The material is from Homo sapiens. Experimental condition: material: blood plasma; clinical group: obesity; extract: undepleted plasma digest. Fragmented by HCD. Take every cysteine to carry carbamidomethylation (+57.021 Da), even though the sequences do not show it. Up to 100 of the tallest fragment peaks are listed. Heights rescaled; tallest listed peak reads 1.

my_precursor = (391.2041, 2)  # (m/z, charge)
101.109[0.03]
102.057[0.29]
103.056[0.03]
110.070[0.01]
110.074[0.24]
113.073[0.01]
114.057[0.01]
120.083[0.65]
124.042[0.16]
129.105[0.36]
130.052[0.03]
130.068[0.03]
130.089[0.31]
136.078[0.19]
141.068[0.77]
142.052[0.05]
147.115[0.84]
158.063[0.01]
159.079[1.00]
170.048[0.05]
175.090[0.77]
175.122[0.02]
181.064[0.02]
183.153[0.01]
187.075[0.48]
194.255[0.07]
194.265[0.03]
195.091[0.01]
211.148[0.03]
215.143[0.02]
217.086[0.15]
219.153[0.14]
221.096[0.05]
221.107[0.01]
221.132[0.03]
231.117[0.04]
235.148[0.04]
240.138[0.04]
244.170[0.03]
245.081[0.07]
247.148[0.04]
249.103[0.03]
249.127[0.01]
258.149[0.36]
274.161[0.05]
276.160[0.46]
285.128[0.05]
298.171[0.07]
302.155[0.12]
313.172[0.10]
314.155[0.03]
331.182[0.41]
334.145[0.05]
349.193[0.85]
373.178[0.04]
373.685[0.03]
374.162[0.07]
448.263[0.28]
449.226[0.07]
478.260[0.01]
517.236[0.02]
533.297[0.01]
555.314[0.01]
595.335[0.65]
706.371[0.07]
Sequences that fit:
1. WFVAMK (prob. 0.90)
Modified residues: none | Elemental formula: C39H56N8O7S | Error: -7.2 ppm | Explained intensity: 42% | Stretches of unproven order: A4-M5
Assignments: 147.115 (y1); 349.193 (y3); 448.263 (y4); 595.335 (y5); 298.171 (y5^2); 129.105 (y1-H2O); 130.089 (y1-NH3); 331.182 (y3-H2O); 302.155 (VAM internal); 449.226 (FVAM internal); 101.109 (immonium K); 120.083 (immonium F)